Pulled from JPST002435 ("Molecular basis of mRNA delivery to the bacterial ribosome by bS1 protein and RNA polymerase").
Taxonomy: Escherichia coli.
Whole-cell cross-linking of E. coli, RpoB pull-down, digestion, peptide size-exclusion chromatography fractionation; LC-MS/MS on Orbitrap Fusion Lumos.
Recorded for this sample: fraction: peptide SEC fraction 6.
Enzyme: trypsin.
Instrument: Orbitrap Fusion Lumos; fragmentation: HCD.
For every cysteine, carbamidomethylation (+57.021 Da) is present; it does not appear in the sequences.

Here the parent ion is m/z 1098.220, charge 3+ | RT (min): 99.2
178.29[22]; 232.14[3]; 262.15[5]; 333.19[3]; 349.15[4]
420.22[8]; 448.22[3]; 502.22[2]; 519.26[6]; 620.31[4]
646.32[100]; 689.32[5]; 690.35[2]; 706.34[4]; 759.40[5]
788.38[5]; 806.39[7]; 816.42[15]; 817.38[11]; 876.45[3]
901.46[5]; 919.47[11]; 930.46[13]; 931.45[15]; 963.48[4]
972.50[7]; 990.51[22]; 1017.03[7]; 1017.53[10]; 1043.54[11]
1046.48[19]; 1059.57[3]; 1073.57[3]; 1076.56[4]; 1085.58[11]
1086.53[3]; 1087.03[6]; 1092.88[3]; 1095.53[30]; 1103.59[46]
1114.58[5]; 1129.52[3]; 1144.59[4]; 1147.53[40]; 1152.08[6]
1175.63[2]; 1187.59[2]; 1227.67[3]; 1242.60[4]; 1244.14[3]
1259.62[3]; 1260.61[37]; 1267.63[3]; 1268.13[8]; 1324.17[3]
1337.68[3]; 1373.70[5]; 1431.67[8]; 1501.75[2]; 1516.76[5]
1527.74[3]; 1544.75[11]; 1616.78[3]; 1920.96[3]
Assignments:
| m/z | ion |
|---|---|
| 262.15 | y(2)+ |
| 333.19 | y(3)+ |
| 420.22 | y(4)+ |
| 646.32 | y(6)+ |
| 759.40 | y(7)+ |
| 816.42 | y(8)+ |
| 931.45 | y(9)+ |
| 1046.48 | y(10)+ |
| 1147.53 | y(11)+ |
| 1260.61 | y(12)+ |
| 1373.70 | y(13)+ |
| 1501.75 | y(14)+ |
| 1616.78 | y(15)+ |
| 1095.53 | y(20)++ |
| 1152.08 | y(21)++ |
| 1187.59 | y(22)++ |
| 1244.14 | y(23)++ |
| 349.15 | b(3)+ |
| 448.22 | b(4)+ |
| 519.26 | b(5)+ |
| 620.31 | b(6)+ |
| 806.39 | b(7)+ |
| 919.47 | b(8)+ |
| 990.51 | b(9)+ |
| 1103.59 | b(10)+ |
| 1129.52 | y(11)-H2O+ |
| 1242.60 | y(12)-H2O+ |
| 1086.53 | y(20)-H2O++ |
| 1087.03 | y(20)-NH3++ |
| 788.38 | b(7)-H2O+ |
| 901.46 | b(8)-H2O+ |
| 972.50 | b(9)-H2O+ |
| 1085.58 | b(10)-H2O+ |
| 689.32 | internal PLSEFD |
Top hit: YGQVATWLALPLSEFDQIITDDGLPESASR, probability 0.99
Formula: C148H226N36O49; Calculated monoisotopic mass: 3291.6299 Da; Backbone bonds with an ion: 21 of 29; From protein: Uncharacterized HTH-type transcriptional regulator YgbI (ygbI, P52598); Protein positions: 211-240; Neutral mass: 3291.638 Da